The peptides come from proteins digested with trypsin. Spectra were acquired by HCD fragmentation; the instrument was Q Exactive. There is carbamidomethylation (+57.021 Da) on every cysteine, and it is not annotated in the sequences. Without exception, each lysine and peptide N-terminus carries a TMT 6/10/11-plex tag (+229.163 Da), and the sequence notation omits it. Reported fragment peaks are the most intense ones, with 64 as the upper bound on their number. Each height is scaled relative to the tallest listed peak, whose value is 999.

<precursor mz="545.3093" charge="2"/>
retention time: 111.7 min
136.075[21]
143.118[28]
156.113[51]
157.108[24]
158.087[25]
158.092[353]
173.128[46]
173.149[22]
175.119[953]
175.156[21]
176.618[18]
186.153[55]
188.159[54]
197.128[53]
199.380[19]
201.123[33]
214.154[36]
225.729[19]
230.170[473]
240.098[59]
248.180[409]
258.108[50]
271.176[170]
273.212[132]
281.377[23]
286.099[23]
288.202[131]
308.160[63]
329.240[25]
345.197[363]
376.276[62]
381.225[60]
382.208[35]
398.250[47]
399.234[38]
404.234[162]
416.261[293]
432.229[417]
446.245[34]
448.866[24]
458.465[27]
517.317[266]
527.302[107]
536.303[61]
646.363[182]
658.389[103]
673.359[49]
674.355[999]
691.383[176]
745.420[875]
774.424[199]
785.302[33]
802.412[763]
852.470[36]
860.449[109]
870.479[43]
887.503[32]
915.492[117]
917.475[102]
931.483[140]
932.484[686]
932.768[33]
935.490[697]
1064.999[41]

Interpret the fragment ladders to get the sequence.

Neutral mass 1088.604 Da (precursor m/z 545.3093, 2+).

y ladder from the C-terminus, baseline water + proton = 19.018:
y1 175.119: +156.101 = R
y2 288.202: +113.083 = L/I
y3 416.261: +128.059 = Q
y5 658.389: +242.128 = tentatively E + L/I, order unknown
y6 745.420: +87.031 = S
Remainder from the last y ion to MH+: 344.19 = D with the terminal +229.16

The b series is read from the N-terminus and starts from a proton (1.007):
b1 345.197: +344.190 = D with the terminal +229.16
b2 432.229: +87.032 = S
b4 674.355: +242.126 = tentatively E + L/I, order unknown
b5 802.412: +128.057 = Q
b6 915.492: +113.080 = L/I
Interval from the last b ion to the full peptide (MH+ less H2O): 156.11 = R

Partial sequence: DS[gap 242.126]QLR. L is written for L/I.

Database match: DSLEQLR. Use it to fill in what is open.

LE weighs 242.127, for the gap of 242.126.
Its calculated mass is 1088.603 Da, and the precursor gives 1088.604.

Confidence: 0.90
Fragment assignments:
y1+: 175.119
y2+: 288.202
y3+: 416.261
y5+: 658.389
y6+: 745.420
b1+: 345.197
b2+: 432.229
b4+: 674.355
b5+: 802.412
b6+: 915.492
y1-H2O+: 157.108
y1-NH3+: 158.092
y2-NH3+: 271.176
y3-H2O+: 398.250
y3-NH3+: 399.234
b3-H2O+: 527.302
a2+: 404.234
a3+: 517.317
a4+: 646.363
a5+: 774.424
a6+: 887.503
p-H2O++: 536.303
internal-SL-CO: 173.128
internal-SL: 201.123
internal-EQ-H2O: 240.098
internal-EQ: 258.108
whole tag: 230.170